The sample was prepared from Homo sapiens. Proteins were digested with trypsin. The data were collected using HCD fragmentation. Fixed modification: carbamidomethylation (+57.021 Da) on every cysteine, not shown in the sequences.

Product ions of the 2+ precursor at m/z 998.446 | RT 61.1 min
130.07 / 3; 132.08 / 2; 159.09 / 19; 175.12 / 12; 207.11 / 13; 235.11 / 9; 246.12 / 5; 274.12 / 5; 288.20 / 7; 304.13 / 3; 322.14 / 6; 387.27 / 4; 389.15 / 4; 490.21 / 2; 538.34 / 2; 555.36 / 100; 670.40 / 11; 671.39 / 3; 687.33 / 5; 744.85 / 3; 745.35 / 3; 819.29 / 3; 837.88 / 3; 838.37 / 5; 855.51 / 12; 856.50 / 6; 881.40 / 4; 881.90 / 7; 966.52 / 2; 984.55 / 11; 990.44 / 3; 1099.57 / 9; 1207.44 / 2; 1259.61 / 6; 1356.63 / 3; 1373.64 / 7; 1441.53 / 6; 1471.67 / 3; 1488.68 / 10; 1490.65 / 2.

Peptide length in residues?
The peptide has 17 residues.

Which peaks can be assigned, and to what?
175.12 is y1 +R, 288.20 is y2 +I, 387.27 is y3 +V, 555.36 is y5 +PA, 670.40 is y6 +D, 855.51 is y8 +GK, 984.55 is y9 +E, 1099.57 is y10 +D, 1259.61 is y11 +C, 1373.64 is y12 +N, 687.33 is y12 2+, 1488.68 is y13 +D, 744.85 is y13 2+, 837.88 is y14 2+ +W, 881.40 is y15 2+ +S, 235.11 is b2 +SF, 322.14 is b3 +S, 1441.53 is b12, 538.34 is y5-NH3, 966.52 is y9-H2O, 1356.63 is y12-NH3, 1471.67 is y13-NH3, 304.13 is b3-H2O, 490.21 is b4-H2O, 207.11 is a2, 246.12 is internal SW-CO, 274.12 is internal SW, 389.15 is internal SWD, 159.09 is imm W, 745.35 is y13 2+ isotope, 881.90 is y15 2+ isotope

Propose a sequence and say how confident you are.
  SFSWDNCDEGKDPAVIR	99%

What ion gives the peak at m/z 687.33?
m/z 687.33 is identified as y12 2+, representing the last 12 residues (NCDEGKDPAVIR), charge 2+.

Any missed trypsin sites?
Cleavage was missed after K11, for a total of 1.

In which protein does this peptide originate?
Ganglioside GM2 activator (GM2A, P17900), residues 33 to 49.

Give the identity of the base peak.
m/z: 555.36 | Ion: y5 | Description: the last 5 residues (PAVIR), charge 1+